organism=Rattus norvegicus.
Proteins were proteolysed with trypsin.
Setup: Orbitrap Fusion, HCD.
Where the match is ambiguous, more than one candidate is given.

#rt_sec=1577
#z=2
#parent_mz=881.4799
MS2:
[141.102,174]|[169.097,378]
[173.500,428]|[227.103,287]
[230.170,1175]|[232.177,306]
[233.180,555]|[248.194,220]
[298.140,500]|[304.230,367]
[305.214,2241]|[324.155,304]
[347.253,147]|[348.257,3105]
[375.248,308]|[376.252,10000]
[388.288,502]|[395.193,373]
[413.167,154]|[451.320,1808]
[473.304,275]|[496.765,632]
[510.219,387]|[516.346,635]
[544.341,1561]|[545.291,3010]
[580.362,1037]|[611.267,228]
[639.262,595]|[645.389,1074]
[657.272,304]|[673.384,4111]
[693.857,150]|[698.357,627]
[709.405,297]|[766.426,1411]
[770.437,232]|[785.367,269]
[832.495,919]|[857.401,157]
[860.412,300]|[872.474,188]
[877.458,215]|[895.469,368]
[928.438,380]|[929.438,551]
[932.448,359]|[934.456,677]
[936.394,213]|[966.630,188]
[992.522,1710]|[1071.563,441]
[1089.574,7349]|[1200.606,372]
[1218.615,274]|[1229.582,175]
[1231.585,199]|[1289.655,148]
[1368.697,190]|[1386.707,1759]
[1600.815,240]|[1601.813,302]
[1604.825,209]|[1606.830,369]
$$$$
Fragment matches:
- internal-PA-CO, 141.10
- internal-PA, 169.10
- internal-EP, 227.10
- internal-PAE, 298.14
- tag ion, 305.21
- internal-EPP, 324.16
- a1, 348.26
- b1, 376.25
- internal-PAEP, 395.19
- internal-PEGE, 413.17
- y1, 451.32
- b2, 473.30
- y6++, 496.77
- internal-PPEGE, 510.22
- a3, 516.35
- b3, 544.34
- y7++, 545.29
- y2, 580.36
- internal-PPEGEE, 639.26
- a4, 645.39
- b4, 673.38
- y10++, 693.86
- y3, 709.41
- y4, 766.43
- b5, 770.44
- prec-H2O++, 872.47
- y5-H2O, 877.46
- y5, 895.47
- y6, 992.52
- y7-H2O, 1071.56
- y7, 1089.57
- y8-H2O, 1200.61
- y8, 1218.62
- y9, 1289.66
- y10-H2O, 1368.70
- y10, 1386.71
Peptide matches:
- [+304.2071]-APAEPPEGEEK[+304.2071], 99%
Modifications: a TMTpro tag on the N-terminus and a TMTpro tag on K11; Chemical formula: C65[13C]14H126N14[15N]4O26; Error: +0.6 ppm; Bond coverage: 10 of 10; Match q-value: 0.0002; From protein: Chromodomain-helicase-DNA-binding protein 4 (Chd4, E9PU01); Position in protein: 1623-1633; Species: Rattus norvegicus; Precursor neutral mass: 1760.945 Da; Order not shown by the fragments: none